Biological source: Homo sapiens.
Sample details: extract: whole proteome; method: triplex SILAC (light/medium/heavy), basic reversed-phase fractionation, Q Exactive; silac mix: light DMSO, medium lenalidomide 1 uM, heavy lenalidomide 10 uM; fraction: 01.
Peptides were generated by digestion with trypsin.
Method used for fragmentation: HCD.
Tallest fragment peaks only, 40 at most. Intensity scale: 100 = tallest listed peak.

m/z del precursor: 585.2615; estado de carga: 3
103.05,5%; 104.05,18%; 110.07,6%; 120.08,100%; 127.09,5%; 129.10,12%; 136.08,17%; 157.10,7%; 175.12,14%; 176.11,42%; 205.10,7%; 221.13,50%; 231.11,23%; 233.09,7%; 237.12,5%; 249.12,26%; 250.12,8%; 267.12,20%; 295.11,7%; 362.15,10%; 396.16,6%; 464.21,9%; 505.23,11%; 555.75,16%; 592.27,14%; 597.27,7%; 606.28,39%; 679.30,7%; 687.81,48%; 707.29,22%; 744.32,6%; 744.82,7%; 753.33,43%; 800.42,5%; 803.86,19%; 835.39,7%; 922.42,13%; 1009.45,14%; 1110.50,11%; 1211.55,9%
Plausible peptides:
1. FTMYTTSSKDQSSDR: 0.99
Mods: none
Calculated monoisotopic mass: 1752.7625 Da
Mass error: +0.1 ppm
Matched intensity: 85%
Backbone bonds with an ion: 12 of 14
Protein match: C-myc promoter-binding protein (DENND4A, Q7Z401)
Protein positions: 1341-1355
Taxon: Homo sapiens
Residues whose order the peaks leave open: S12-D14
Peaks accounted for: 104.05: imm. M, 120.08: imm. F, 136.08: imm. Y, 175.12: y1, 205.10: int(TM-CO), 221.13: a2, 231.11: b2-H2O, 233.09: int(TM), 249.12: b2, 267.12: int(MY-CO), 295.11: int(MY), 362.15: b3-H2O, 396.16: int(TMY), 464.21: y4, 505.23: y9++, 555.75: y10++, 592.27: y5, 597.27: y11-H2O++, 606.28: y11++, 687.81: y12++, 707.29: y6, 744.32: y13-H2O++, 744.82: y13-NH3++, 753.33: y13++, 803.86: y14++, 835.39: y7, 922.42: y8, 1009.45: y9, 1110.50: y10, 1211.55: y11